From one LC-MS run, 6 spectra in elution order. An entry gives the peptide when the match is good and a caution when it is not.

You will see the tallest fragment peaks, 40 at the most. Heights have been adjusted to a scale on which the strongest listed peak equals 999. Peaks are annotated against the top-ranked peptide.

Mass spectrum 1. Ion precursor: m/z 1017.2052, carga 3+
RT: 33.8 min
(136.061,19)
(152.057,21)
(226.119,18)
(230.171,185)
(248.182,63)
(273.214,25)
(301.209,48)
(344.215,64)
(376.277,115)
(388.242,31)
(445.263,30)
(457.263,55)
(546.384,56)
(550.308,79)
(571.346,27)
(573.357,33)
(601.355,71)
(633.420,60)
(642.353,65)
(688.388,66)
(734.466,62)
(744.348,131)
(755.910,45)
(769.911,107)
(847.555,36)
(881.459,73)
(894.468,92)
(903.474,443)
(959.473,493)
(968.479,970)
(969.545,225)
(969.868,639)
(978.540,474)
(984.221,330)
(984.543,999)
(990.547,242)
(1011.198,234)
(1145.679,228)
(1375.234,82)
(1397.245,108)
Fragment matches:
m/z 230.171: cleaved tag
m/z 344.215: b1
m/z 376.277: y1
m/z 445.263: b2
m/z 546.384: y3
m/z 550.308: b9++
m/z 573.357: a4
m/z 601.355: b4
m/z 633.420: y4
m/z 642.353: b11++
m/z 688.388: b5
m/z 734.466: y5
m/z 769.911: b14++
m/z 847.555: y6
m/z 903.474: b17-H3PO4++
m/z 1011.198: precursor-NH3+++
m/z 1145.679: y9
Proposed sequence: [+229.1629]-NTGVSPASRPSPGTPTS[+79.9663]PSNLTSGLK[+229.1629] isolated at M+1, probability 0.95

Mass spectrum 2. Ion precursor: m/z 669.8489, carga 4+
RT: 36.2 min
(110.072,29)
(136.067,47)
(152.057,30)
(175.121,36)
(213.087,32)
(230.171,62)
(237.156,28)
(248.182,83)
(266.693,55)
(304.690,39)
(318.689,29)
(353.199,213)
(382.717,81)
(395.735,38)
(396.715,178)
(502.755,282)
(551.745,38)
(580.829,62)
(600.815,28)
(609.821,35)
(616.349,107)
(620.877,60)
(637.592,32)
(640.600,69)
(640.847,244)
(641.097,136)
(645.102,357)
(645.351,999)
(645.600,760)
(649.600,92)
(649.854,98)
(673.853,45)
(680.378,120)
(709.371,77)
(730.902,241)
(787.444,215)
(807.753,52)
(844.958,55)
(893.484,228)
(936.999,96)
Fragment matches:
m/z 175.121: y1
m/z 213.087: int PD
m/z 230.171: cleaved tag
m/z 237.156: b2++
m/z 266.693: y2++
m/z 318.689: b3++
m/z 353.199: b4-H3PO4++
m/z 395.735: y4++
m/z 396.715: b5-H3PO4++
m/z 502.755: b7-H3PO4++
m/z 551.745: b7++
m/z 580.829: y7++
m/z 609.821: b9-H3PO4++
m/z 616.349: y8++
m/z 645.102: precursor-H3PO4++++
m/z 645.351: precursor-H3PO4++++ M+1
m/z 645.600: precursor-H3PO4++++ M+2
m/z 673.853: b10-H3PO4++
m/z 680.378: y9++
m/z 709.371: b11-H3PO4++
m/z 730.902: y10++
m/z 787.444: y11++
m/z 844.958: y12++
m/z 893.484: y13++
m/z 936.999: y14++
Proposed sequence: [+229.1629]-RSYS[+79.9663]SPDITQAIQEEEK[+229.1629]R isolated at M+1, probability 0.85 / [+229.1629]-RSYSS[+79.9663]PDITQAIQEEEK[+229.1629]R isolated at M+1, probability 0.10

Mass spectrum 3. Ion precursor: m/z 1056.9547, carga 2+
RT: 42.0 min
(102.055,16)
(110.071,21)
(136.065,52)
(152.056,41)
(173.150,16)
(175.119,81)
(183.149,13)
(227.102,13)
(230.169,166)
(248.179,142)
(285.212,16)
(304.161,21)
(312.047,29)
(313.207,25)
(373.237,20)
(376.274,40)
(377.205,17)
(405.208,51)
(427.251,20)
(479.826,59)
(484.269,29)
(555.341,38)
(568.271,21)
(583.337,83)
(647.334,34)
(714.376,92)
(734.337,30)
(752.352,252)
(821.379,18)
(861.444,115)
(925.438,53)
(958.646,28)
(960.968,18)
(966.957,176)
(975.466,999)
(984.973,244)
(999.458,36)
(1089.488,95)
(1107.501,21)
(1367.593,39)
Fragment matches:
m/z 102.055: imm(E)
m/z 175.119: y1
m/z 230.169: cleaved tag
m/z 304.161: y2
m/z 377.205: b1
m/z 405.208: y3
m/z 427.251: b2-CH4SO
m/z 484.269: b3-CH4SO
m/z 568.271: y4
m/z 583.337: b4-CH4SO
m/z 647.334: b4
m/z 714.376: b5-CH4SO
m/z 734.337: y6-H2O
m/z 752.352: y6
m/z 821.379: y7-H3PO4
m/z 861.444: b6-CH4SO
m/z 925.438: b6
m/z 1089.488: y10-H3PO4
m/z 1367.593: y12-H3PO4
Proposed sequence: [+229.1629]-M[+15.9949]NGVMFPGNS[+79.9663]PSYTER isolated at M+1, probability 0.98

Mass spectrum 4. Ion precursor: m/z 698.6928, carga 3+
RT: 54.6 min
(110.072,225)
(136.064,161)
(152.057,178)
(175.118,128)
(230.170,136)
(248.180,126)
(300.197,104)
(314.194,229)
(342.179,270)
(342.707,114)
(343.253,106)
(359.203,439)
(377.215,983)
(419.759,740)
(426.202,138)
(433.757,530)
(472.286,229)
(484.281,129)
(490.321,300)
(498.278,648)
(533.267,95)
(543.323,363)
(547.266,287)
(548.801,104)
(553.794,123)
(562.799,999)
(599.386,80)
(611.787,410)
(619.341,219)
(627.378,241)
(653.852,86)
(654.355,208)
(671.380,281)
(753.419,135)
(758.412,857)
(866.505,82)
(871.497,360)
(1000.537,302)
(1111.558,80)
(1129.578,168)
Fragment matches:
m/z 110.072: imm(H)
m/z 175.118: y1
m/z 230.170: cleaved tag
m/z 314.194: b3++
m/z 342.179: y3-NH3
m/z 342.707: b4++
m/z 343.253: b1
m/z 359.203: y3
m/z 377.215: b5-H3PO4++
m/z 426.202: b5++
m/z 433.757: b6-H3PO4++
m/z 472.286: y4
m/z 490.321: b2
m/z 498.278: b7-H3PO4++
m/z 543.323: y5
m/z 547.266: b7++
m/z 562.799: b8-H3PO4++
m/z 599.386: a3
m/z 611.787: b8++
m/z 619.341: b9-H3PO4++
m/z 627.378: b3
m/z 654.355: y6-NH3
m/z 671.380: y6
m/z 753.419: b5-H3PO4
m/z 758.412: y7
m/z 866.505: b6-H3PO4
m/z 871.497: y8
m/z 1000.537: y9
m/z 1129.578: y10
Proposed sequence: [+229.1629]-LFHGS[+79.9663]LEELSQALPSR isolated at M+1, probability 0.99

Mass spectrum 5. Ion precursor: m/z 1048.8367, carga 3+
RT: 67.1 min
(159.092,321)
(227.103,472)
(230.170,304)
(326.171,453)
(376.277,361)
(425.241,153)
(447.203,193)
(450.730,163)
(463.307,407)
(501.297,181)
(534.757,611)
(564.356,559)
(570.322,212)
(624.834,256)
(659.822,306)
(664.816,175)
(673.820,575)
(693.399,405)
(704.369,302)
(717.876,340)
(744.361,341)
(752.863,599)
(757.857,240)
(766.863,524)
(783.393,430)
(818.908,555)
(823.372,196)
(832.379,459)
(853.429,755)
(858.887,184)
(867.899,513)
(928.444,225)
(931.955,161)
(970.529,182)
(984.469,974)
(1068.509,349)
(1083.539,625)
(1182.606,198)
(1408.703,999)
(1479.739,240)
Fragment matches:
m/z 159.092: imm(W)
m/z 227.103: int PE
m/z 230.170: cleaved tag
m/z 326.171: int PEV
m/z 376.277: y1
m/z 425.241: int PEVV
m/z 447.203: int PYW
m/z 463.307: y2
m/z 501.297: b2
m/z 534.757: b7-H2O++
m/z 564.356: y3
m/z 570.322: b3-H2O
m/z 624.834: b9-H3PO4++
m/z 664.816: b9-H2O++
m/z 673.820: b9++
m/z 693.399: y4
m/z 717.876: b10-H3PO4++
m/z 757.857: b10-H2O++
m/z 766.863: b10++
m/z 783.393: b11-H3PO4++
m/z 818.908: b12-H3PO4++
m/z 823.372: b11-H2O++
m/z 832.379: b11++
m/z 858.887: b12-H2O++
m/z 867.899: b12++
m/z 931.955: b14-H3PO4++
m/z 1068.509: b7-H2O
Proposed sequence: [+229.1629]-RDSFIGT[+79.9663]PYWMAPEVVMC[+58.0055]ETSK[+229.1629] isolated at M+1, probability 0.50 / [+229.1629]-RDS[+79.9663]FIGTPYWMAPEVVMC[+58.0055]ETSK[+229.1629] isolated at M+1, probability 0.35

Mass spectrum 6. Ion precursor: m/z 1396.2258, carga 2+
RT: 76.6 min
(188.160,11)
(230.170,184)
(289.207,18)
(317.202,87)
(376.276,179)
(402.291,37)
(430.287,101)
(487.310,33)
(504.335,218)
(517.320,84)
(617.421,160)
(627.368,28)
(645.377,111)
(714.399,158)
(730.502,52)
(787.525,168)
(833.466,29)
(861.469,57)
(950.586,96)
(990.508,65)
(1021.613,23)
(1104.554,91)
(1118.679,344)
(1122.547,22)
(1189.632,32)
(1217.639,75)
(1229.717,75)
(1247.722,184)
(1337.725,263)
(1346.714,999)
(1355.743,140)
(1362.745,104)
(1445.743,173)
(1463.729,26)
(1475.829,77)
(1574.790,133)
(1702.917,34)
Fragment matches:
m/z 230.170: cleaved tag
m/z 289.207: a1
m/z 317.202: b1
m/z 376.276: y1
m/z 402.291: a2
m/z 430.287: b2
m/z 487.310: y2-NH3
m/z 504.335: y2
m/z 517.320: b3
m/z 617.421: y3
m/z 627.368: b4-H2O
m/z 645.377: b4
m/z 714.399: b5-H3PO4
m/z 730.502: y4
m/z 787.525: y5
m/z 861.469: b6-H3PO4
m/z 950.586: y6
m/z 990.508: b7-H3PO4
m/z 1104.554: b8-H3PO4
m/z 1118.679: y8
m/z 1217.639: b9-H3PO4
m/z 1229.717: y9-H2O
m/z 1247.722: y9
m/z 1362.745: y10
m/z 1445.743: b11-H3PO4
m/z 1475.829: y11
m/z 1574.790: b12-H3PO4
Proposed sequence: [+229.1629]-SLSQS[+79.9663]FENLLDEPAYGLIQK[+229.1629] isolated at M+1, probability 0.99

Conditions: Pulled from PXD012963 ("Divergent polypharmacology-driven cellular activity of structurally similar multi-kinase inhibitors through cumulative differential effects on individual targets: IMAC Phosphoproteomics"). In terms of species, the sample is from Homo sapiens. The study compares two structurally related multi-kinase inhibitors, foretinib and cabozantinib, in lung cancer cells to explain their different anticancer activity. This dataset holds IMAC phosphoproteomics of H1155 cells treated with either drug or DMSO in duplicate, with all six samples combined in one TMT 6-plex pool and split into fractions. H1155 cells treated 3 h with 1 µM drug or DMSO; TMT 6-plex labelling, basic pH reversed-phase fractionation into 12 fractions, IMAC phosphopeptide enrichment; nano C18 LC, 120 min gradient, Q Exactive Plus data-dependent MS/MS. Experimental condition: strain: NCI-H1155; material: cells; health: lung cancer cell line; dose: 1 µM; time: 3 h; extract: IMAC phosphopeptide enrichment; tmt channels: DMSO vehicle, foretinib, cabozantinib (duplicates each). Protease used: trypsin.